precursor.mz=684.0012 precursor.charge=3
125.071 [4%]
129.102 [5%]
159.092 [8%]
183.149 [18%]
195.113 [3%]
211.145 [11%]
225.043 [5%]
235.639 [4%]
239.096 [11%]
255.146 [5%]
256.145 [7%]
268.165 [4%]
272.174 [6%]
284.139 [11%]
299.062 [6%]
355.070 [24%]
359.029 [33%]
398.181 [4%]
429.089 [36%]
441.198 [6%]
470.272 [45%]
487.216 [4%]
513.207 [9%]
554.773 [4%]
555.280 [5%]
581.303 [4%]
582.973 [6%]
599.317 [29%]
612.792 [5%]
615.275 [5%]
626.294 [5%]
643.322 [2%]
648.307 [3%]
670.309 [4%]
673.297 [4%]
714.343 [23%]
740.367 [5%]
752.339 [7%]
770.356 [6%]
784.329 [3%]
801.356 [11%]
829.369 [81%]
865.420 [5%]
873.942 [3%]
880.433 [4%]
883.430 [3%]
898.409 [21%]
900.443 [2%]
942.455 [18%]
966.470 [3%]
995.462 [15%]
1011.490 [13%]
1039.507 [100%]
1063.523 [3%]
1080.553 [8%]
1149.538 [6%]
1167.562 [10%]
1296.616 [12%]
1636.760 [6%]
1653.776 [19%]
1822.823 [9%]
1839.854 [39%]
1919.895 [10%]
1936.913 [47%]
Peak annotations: W immonium (159.09) | a(2) (183.15) | b(2) (211.15) | y(4)++ (235.64) | y(2)-NH3 (255.15) | int(PW-CO) (256.15) | y(2) (272.17) | int(PW) (284.14) | int(PWN) (398.18) | int(PIDD) (441.20) | y(4) (470.27) | int(NDKE) (487.22) | int(PWND) (513.21) | b(9)++ (554.77) | y(5)-H2O (581.30) | y(5) (599.32) | b(5) (626.29) | y(6) (714.34) | y(7) (829.37) | b(7)-H2O (865.42) | b(7) (883.43) | y(8) (942.46) | b(8) (1011.49) | y(9) (1039.51) | y(10) (1167.56) | y(11) (1296.62) | y(14)-NH3 (1636.76) | y(14) (1653.78) | y(15)-NH3 (1822.82) | y(15) (1839.85) | y(16)-NH3 (1919.90) | y(16) (1936.91)
Plausible peptides:
* LPWNDKEQPIDDEPTPR (0.99)
Monoisotopic mass: 2048.9803 Da
Precursor mass error: +0.7 ppm
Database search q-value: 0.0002
Neutral mass: 2048.982 Da
Order taken from the database: N4-D5, P14-T15, P16-R17

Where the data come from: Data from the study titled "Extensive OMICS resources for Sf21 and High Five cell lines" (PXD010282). Species listed for the study: Spodoptera frugiperda and Trichoplusia ni. Recorded for this sample: strain: High Five; material: cells; extract: tryptic peptides, high pH reversed-phase prefractionated; method: MaxQuant Andromeda peak list, HCD FTMS. The proteins were cleaved with trypsin. Fragment m/z values are singly charged equivalents where a charge could be assigned, and as recorded otherwise.